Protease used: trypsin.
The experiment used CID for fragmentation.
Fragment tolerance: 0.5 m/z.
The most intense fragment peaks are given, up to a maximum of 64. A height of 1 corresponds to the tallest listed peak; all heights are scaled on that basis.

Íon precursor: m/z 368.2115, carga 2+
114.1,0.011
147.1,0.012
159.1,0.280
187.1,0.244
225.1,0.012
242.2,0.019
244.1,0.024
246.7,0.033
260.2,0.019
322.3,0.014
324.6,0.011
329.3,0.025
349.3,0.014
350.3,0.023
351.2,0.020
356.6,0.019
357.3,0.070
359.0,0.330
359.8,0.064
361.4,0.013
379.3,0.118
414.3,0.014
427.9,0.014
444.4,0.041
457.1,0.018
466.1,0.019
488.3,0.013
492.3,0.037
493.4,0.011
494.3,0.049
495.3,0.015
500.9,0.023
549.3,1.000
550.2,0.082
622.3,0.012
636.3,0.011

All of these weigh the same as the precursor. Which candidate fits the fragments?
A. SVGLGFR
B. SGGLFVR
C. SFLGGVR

Option: A; peptide: SVGLGFR. Matched b and y ions: 10 for A, 1 for B and 2 for C.

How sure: confident, 99%
Labelled peaks:
549.3 → y5
359.0 → precursor-H2O++
159.1 → a2
187.1 → b2
379.3 → y3
550.2 → y5 iso1
357.3 → b4
492.3 → y4
246.7 → y4++
329.3 → a4
244.1 → b3
493.4 → y4 iso1